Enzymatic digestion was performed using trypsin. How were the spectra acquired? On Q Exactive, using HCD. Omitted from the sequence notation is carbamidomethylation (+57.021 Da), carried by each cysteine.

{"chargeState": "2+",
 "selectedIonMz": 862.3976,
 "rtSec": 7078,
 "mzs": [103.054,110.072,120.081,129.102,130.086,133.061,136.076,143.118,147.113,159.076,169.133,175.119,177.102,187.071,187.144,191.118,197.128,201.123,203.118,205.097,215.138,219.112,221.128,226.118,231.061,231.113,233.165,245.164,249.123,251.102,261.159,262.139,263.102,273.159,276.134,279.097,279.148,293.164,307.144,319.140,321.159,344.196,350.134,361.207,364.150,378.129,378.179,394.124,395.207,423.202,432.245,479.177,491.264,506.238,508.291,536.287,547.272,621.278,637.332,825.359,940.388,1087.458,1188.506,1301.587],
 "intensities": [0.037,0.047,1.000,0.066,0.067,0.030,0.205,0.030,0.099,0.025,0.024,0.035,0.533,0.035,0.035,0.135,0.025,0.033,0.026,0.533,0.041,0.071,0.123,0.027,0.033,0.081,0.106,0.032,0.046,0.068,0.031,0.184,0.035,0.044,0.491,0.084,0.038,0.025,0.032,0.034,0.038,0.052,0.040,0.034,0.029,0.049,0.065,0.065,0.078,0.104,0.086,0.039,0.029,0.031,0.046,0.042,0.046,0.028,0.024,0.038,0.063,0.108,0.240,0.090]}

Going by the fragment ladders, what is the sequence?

The precursor ion at m/z 862.3976 carries charge 2+, so its neutral mass is 1722.781 Da.

The y series is read from the C-terminus and starts from water plus a proton (19.018):
y1 147.113: +128.095 = K
y2 262.139: +115.026 = D
y3 361.207: +99.068 = V
y4 432.245: +71.038 = A
y5 547.272: +115.027 = D
y7 825.359: +278.087 = maybe D + Y, or M + M(+15.99); order not shown
y8 940.388: +115.029 = D
y9 1087.458: +147.070 = F
y10 1188.506: +101.048 = T
y11 1301.587: +113.081 = L/I
Gap from the last y ion to MH+: 422.20 = a stretch of undetermined residues

b ladder, read from the N-terminal end, beginning with a proton (1.007):
b2 205.097: +204.090 = maybe F + G; order not shown
b3 276.134: +71.037 = A
b4 423.202: +147.068 = F
b5 536.287: +113.085 = L/I
b6 637.332: +101.045 = T

The steps fix [gap 204.090]AFLTFD[gap 278.087]DAVDK, where a mass stands for residues that they leave open. L stands for leucine or isoleucine, which have the same mass.

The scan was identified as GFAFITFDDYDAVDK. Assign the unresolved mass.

GF accounts for the 204.090 gap (calc. 204.090).
DY accounts for the 278.087 gap (calc. 278.090).
Its calculated mass is 1722.778 Da, and the precursor gives 1722.781.

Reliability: 99%
Peak assignments:
ion	m/z
imm F	120.081
a(2)	177.102
b(2)	205.097
b(3)	276.134
y(10)	1188.506
imm Y	136.076
y(2)	262.139
internal-FA-CO	191.118
internal-TF-CO	221.128
y(9)	1087.458
internal-FI-CO	233.165
b(4)	423.202
y(1)	147.113
y(11)	1301.587
y(4)	432.245
internal-DY	279.097
internal-TF-H2O	231.113
a(4)	395.207
internal-FA	219.112
internal-DY-CO	251.102
y(1)-NH3	130.086
y(1)-H2O	129.102
internal-DDY	394.124
y(8)	940.388
internal-FDD	378.129
y(5)	547.272
internal-TF	249.123
a(5)	508.291
b(5)	536.287
internal-IT	215.138
internal-YDA	350.134
internal-TFDD	479.177
y(7)	825.359
internal-FD	263.102
internal-DA	187.071
internal-IT-CO	187.144
y(3)	361.207
internal-DD	231.061
internal-FI	261.159
internal-TFD	364.150
internal-DA-CO	159.076
internal-IT-H2O	197.128
b(6)	637.332